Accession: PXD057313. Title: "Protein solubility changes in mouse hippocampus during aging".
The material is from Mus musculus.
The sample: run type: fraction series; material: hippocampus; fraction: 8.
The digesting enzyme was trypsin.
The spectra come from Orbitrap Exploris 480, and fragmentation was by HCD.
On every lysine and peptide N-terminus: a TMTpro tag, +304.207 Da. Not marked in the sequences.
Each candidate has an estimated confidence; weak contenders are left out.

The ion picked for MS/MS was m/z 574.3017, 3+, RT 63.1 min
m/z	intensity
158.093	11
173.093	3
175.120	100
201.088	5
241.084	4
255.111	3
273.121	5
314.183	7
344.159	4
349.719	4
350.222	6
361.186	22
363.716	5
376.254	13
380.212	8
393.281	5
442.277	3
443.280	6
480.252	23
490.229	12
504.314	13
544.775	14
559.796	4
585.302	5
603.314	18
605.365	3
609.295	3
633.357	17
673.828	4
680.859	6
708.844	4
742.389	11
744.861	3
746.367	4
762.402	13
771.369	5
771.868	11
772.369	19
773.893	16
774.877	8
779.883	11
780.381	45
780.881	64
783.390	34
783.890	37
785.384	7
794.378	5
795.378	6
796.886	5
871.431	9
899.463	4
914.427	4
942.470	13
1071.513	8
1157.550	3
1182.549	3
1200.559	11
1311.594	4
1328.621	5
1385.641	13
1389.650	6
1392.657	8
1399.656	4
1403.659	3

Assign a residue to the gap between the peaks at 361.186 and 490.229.
The peaks are 129.043 apart, matching glutamate (E) with residue mass 129.043.

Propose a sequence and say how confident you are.
1) AQEEAERLEADR, 0.99

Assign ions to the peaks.
175.120 (y1); 361.186 (y3); 490.229 (y4); 603.314 (y5); 380.212 (y6(2+)); 480.252 (y8(2+)); 544.775 (y9(2+)); 609.295 (y10(2+)); 376.254 (b1); 504.314 (b2); 633.357 (b3); 762.402 (b4); 559.796 (b7(2+)); 680.859 (b9(2+)); 773.893 (b11(2+)); 158.093 (y1-NH3); 273.121 (y2-NH3); 344.159 (y3-NH3); 585.302 (y5-H2O); 742.389 (y6-NH3); 871.431 (y7-NH3); 942.470 (y8-NH3); 1071.513 (y9-NH3); 1200.559 (y10-NH3); 1328.621 (y11-NH3); 605.365 (a3); 173.093 (int EA-CO); 201.088 (int EA)

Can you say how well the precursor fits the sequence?
The theoretical m/z is 574.2977, which gives an error of +7.0 ppm.